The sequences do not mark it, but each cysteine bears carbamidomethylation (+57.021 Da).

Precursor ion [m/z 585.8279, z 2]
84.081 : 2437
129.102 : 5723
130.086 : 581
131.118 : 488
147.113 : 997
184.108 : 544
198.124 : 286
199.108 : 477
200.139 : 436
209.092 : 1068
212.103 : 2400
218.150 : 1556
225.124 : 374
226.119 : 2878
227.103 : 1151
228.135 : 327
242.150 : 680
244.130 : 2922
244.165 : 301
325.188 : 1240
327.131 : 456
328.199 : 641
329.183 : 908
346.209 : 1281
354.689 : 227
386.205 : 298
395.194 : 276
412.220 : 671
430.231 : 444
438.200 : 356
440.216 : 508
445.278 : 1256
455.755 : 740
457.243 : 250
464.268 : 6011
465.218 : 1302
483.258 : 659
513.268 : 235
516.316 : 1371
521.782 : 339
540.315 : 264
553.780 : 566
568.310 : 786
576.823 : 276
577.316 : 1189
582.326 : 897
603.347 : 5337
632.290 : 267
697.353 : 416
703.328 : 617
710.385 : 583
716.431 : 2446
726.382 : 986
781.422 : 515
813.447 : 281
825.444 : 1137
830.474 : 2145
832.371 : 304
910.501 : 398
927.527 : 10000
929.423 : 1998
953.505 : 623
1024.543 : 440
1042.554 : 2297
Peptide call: KDPNISAVQAK
Confidence: 0.99
Other possibilities: none found
Modifications: none | Precursor mass error: +0.7 ppm | Cleavages seen: 10 of 10 | From protein: Uncharacterized protein (KIW84_073092, A0A9D4ZWU9) | Taxon: Pisum sativum
Ion assignments:
mz,ion
84.081,imm K-NH3
129.102,y1-H2O
130.086,y1-NH3
147.113,y1
184.108,PN-CO internal
200.139,y2-H2O
212.103,PN internal
218.150,y2
226.119,b2-H2O
227.103,b2-NH3
228.135,NI internal
244.130,b2
325.188,PNI internal
327.131,DPN internal
328.199,y3-H2O
329.183,y3-NH3
346.209,y3
354.689,b7-H2O++
386.205,NISA internal
412.220,PNIS internal
438.200,b4-NH3
440.216,DPNI internal
445.278,y4
455.755,y9-NH3++
464.268,y9++
483.258,PNISA internal
513.268,y10-NH3++
516.316,y5
521.782,y10++
540.315,a5
568.310,b5
576.823,prec-H2O++
577.316,prec-NH3++
582.326,PNISAV internal
603.347,y6
716.431,y7
726.382,b7
813.447,y8-NH3
825.444,b8
830.474,y8
910.501,y9-NH3
927.527,y9
953.505,b9
1024.543,b10
1042.554,y10

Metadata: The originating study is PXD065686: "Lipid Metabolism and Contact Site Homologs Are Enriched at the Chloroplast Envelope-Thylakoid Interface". The analysed material came from Lathyrus oleraceus. Recorded for this sample: material: chloroplast membrane fraction; extract: sucrose gradient membrane fraction, in-gel tryptic digest. Enzyme: trypsin. Instrument used: Orbitrap Eclipse.